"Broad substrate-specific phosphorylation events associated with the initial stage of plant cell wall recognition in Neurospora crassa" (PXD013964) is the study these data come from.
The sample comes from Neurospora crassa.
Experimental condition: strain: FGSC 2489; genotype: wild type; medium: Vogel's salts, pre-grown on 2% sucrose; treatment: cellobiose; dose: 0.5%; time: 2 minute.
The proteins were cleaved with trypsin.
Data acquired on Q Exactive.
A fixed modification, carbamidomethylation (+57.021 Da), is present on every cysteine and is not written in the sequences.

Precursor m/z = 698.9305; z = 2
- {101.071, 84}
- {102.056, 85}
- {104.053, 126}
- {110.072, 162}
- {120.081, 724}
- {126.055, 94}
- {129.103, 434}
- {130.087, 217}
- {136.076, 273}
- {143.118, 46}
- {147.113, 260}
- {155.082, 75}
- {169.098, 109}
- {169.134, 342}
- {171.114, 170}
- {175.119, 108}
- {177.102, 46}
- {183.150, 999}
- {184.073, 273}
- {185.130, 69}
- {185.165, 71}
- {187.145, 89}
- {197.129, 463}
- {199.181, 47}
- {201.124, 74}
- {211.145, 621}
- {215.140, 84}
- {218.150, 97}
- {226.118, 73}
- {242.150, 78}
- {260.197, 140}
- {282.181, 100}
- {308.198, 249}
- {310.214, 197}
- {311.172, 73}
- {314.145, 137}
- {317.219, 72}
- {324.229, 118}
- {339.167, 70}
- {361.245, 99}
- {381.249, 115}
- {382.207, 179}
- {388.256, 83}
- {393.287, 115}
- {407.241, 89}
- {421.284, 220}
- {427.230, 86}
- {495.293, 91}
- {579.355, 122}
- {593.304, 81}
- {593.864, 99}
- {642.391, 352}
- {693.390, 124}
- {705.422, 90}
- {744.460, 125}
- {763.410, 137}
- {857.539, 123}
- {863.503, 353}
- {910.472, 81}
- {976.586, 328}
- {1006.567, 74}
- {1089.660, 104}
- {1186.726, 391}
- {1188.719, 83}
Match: LPPLLGINFATLK (confidence 99%)
Calculated monoisotopic mass: 1395.8490 Da; Bonds covered: 10 of 12; Protein's organism: Neurospora crassa; Neutral mass: 1395.846 Da; Order not fixed by the main ion series: G6-I7, F9-A10
Labelled peaks:
147.113 → y1+
260.197 → y2+
361.245 → y3+
579.355 → y5+
693.390 → y6+
863.503 → y8+
976.586 → y9+
1089.660 → y10+
1186.726 → y11+
593.864 → y11++
642.391 → y12++
211.145 → b2+
308.198 → b3+
421.284 → b4+
129.103 → y1-H2O+
130.087 → y1-NH3+
183.150 → a2+
393.287 → a4+
143.118 → internal LG-CO
171.114 → internal LG
187.145 → internal TL-CO
197.129 → internal TL-H2O
215.140 → internal TL
324.229 → internal PLL
381.249 → internal PLLG
120.081 → immonium F